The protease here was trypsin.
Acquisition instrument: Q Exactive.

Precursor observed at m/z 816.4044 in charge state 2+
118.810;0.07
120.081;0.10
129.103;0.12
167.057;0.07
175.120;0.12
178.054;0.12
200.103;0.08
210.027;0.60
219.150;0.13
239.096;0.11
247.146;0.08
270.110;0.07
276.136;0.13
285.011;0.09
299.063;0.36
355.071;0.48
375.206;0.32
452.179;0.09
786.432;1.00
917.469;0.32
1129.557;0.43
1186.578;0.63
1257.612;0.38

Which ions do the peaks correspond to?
[(175.120, "y1"), (786.432, "y7"), (917.469, "y8"), (1129.557, "y10"), (1186.578, "y11"), (1257.612, "y12"), (247.146, "b2"), (375.206, "b3"), (219.150, "a2"), (200.103, "internal-QA"), (270.110, "internal-GPD"), (276.136, "internal-FQ"), (120.081, "F immonium")]

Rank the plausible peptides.
VFQAGPDMPGPVNFR - almost certain

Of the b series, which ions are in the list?
b2 and b3.

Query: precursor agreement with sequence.
Using the theoretical m/z of 816.4036, one obtains an error of +1.0 ppm.

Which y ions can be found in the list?
y1, y7, y8, y10, y11 and y12.